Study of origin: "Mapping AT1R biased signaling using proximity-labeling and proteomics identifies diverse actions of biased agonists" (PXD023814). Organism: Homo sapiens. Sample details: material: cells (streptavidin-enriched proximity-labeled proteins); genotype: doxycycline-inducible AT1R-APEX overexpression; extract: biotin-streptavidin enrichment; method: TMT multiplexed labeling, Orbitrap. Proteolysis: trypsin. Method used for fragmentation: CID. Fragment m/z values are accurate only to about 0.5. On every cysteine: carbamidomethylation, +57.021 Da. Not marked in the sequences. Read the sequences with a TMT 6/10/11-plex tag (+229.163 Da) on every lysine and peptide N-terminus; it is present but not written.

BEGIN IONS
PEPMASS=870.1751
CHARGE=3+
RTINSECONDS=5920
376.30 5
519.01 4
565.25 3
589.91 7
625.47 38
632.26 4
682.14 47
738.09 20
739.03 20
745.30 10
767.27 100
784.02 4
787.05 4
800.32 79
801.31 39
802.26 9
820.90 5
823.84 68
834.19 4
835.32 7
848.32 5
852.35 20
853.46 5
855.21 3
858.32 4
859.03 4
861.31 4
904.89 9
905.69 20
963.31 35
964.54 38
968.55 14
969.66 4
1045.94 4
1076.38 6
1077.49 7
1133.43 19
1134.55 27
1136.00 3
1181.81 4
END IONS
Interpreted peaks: y4 (519.01), y5 (632.26), y7 (800.32), y8 (963.31), y9 (1076.38), y10 (1133.43), y15++ (820.90), b8 (968.55), b11++ (625.47), b12++ (682.14), b13++ (738.09), b14++ (767.27), b15++ (823.84), b16++ (904.89), y7 iso1 (801.31), b8 iso1 (969.66)
Interpretation: LGEVGVALPLALLGLYPALCSPR (prob. 90%)
Modifications: only the fixed ones; Molecular formula: C118[13C]4H203N28[15N]O31S; Monoisotopic mass: 2607.5025 Da; Precursor error: +0.4 ppm; Intensity explained: 69%; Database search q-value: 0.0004; Taxon: Homo sapiens